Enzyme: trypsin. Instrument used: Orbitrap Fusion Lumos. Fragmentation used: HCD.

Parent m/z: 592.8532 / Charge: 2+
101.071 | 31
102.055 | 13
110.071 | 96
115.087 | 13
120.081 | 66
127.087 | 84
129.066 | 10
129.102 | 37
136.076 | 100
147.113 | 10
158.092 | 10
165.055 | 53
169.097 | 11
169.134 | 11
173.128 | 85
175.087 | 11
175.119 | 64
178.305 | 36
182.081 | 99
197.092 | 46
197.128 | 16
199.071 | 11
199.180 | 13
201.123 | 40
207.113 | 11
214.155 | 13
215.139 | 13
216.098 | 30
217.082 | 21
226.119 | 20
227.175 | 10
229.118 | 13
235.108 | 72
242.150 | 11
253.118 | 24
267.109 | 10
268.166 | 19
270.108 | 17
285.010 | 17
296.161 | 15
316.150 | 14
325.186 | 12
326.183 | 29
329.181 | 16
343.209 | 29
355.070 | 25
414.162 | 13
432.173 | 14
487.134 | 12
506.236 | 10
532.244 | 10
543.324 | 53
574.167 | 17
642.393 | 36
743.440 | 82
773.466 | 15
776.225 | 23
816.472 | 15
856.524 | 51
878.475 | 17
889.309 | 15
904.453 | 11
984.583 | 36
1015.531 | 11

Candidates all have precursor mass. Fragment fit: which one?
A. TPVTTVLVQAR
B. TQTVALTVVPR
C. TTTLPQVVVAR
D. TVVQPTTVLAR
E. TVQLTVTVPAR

Result: E, TVQLTVTVPAR.

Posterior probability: 0.99
Identified fragments: 175.119: y1 | 343.209: y3 | 856.524: y8 | 984.583: y9 | 201.123: b2 | 329.181: b3 | 158.092: y1-NH3 | 326.183: y3-NH3 | 173.128: a2 | 268.166: VPA internal | 101.071: imm Q